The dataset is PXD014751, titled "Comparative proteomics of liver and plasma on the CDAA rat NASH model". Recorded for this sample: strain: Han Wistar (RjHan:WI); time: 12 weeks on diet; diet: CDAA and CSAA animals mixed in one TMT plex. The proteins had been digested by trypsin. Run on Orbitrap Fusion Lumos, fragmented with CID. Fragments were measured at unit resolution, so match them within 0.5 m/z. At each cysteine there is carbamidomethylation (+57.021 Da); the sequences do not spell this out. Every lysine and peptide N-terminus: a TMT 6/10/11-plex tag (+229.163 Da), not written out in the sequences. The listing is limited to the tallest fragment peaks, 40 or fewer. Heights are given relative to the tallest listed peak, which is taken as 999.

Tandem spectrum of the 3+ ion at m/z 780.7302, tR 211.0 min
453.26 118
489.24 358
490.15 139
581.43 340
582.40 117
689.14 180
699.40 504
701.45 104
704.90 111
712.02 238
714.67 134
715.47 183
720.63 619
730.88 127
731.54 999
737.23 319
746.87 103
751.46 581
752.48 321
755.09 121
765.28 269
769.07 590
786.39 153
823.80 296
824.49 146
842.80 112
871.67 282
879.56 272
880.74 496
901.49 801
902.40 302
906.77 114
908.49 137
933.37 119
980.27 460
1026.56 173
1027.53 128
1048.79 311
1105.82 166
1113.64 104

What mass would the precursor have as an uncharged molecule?
Using (m/z − 1.00728) × 3, the mass is 2339.169 Da.

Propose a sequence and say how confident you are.
CVPLSDPDSNFQGLQAHLL (confident)

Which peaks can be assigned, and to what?
731.54 b11^2+
901.49 b6
720.63 y13^2+
751.46 y7
699.40 b4
880.74 b14^2+
980.27 b16^2+
489.24 b2
581.43 y5
752.48 y7 M+1
1048.79 b17^2+
902.40 b6 M+1
823.80 b13^2+
871.67 b14-H2O^2+
879.56 y8
1026.56 y9
786.39 b5 or b12-H2O^2+
490.15 b2 M+1
1027.53 y9 M+1
453.26 y4
582.40 y5 M+1
1113.64 b8